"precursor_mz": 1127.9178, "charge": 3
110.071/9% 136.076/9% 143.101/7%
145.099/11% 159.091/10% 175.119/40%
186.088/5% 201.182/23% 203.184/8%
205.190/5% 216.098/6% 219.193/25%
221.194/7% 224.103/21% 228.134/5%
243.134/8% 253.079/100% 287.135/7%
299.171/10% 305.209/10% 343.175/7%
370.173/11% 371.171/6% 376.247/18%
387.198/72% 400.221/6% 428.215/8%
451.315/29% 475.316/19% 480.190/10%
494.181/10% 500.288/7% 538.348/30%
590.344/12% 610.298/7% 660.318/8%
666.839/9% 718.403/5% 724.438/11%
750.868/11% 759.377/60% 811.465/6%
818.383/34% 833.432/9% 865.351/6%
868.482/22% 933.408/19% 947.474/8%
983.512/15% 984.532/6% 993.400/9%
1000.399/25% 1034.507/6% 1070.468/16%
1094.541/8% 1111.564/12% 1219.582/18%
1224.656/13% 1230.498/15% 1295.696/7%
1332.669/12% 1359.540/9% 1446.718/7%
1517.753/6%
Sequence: [+304.2054]-AVDQDNSGQINALELSQALQNGSWSK[+304.2054] [0.99]
Formula: C130[13C]14H233N41[15N]2O50
Mass error: -3.1 ppm
Matched intensity: 27%
Source protein: Peflin (C7M84_015689, A0A423SQ53)
Location: 11-36
Species: Penaeus vannamei
Neutral mass: 3380.732 Da
Peak identities:
  159.09 imm W
  287.14 int SQA
  299.17 int GQI
  376.25 b1
  400.22 int LSQA
  428.22 int NALE
  451.32 y1
  475.32 b2
  538.35 y2
  590.34 b3
  718.40 b4
  724.44 y3
  811.47 y4
  833.43 b5
  868.48 y5
  947.47 b6
  1034.51 b7
  1219.58 b9
  1332.67 b10
  1446.72 b11
  1517.75 b12

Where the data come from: Organism(s): Penaeus vannamei. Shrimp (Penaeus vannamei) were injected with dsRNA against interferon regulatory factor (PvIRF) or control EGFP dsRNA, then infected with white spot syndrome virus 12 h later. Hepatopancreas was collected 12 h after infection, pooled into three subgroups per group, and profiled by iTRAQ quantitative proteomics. Sample details: material: hepatopancreas; treatment: white spot syndrome virus infection; time: 12 h post infection. The proteins were cleaved with trypsin. Mass spectrometer: Q Exactive HF.